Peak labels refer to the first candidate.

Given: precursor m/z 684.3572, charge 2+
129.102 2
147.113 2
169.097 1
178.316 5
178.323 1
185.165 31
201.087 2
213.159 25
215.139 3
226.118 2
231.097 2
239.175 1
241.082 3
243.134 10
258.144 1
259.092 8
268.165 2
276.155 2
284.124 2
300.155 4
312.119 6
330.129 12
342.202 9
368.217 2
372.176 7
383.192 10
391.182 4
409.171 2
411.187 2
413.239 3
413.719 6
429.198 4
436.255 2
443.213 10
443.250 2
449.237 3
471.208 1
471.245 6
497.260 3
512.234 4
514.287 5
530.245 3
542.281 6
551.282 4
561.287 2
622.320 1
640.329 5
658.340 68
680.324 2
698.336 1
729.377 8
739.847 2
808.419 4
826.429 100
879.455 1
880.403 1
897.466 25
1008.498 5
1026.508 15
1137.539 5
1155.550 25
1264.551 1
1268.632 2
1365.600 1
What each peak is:
m/z 826.429: y8
m/z 658.340: y6
m/z 185.165: a2
m/z 1155.550: y11
m/z 897.466: y9
m/z 213.159: b2
m/z 1026.508: y10
m/z 330.129: int(EEA)
m/z 243.134: int(LE)
m/z 443.213: int(LEEA)
m/z 383.192: int(PGLD)
m/z 342.202: b3
m/z 729.377: y7
m/z 259.092: int(EE)
m/z 372.176: int(LEE)
m/z 312.119: int(EEA-H2O)
m/z 413.719: y8++
m/z 542.281: b5
m/z 471.245: b4
m/z 640.329: y6-H2O
m/z 514.287: a5
m/z 1008.498: y10-H2O
m/z 1137.539: y11-H2O
m/z 551.282: int(PAPGLD)
m/z 391.182: y3
m/z 512.234: int(PGLDE)
m/z 808.419: y8-H2O
m/z 241.082: int(EE-H2O)
m/z 215.139: int(LE-CO)
m/z 449.237: y9++
m/z 276.155: y2
m/z 129.102: y1-H2O
m/z 1268.632: y12
m/z 231.097: int(EE-CO)
m/z 436.255: int(PAPGL)
m/z 561.287: y5
m/z 268.165: int(PGL)
m/z 147.113: y1
m/z 443.250: a4
m/z 226.118: int(APG)
m/z 201.087: int(EA)
m/z 169.097: int(AP)
m/z 879.455: y9-H2O
m/z 258.144: y2-H2O
Rank 1: VLEEAPAPGLDEK (low); or VLEEAPAPGIDEK (low); or VIEEAPAPGIDEK (very low)

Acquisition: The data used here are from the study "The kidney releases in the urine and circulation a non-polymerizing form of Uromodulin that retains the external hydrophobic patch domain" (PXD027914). Sample details: organism: Homo sapiens; method: Orbitrap Fusion Lumos, trypsin digest, EThcD. The enzyme used for digestion was trypsin. Peptide fragmentation: HCD.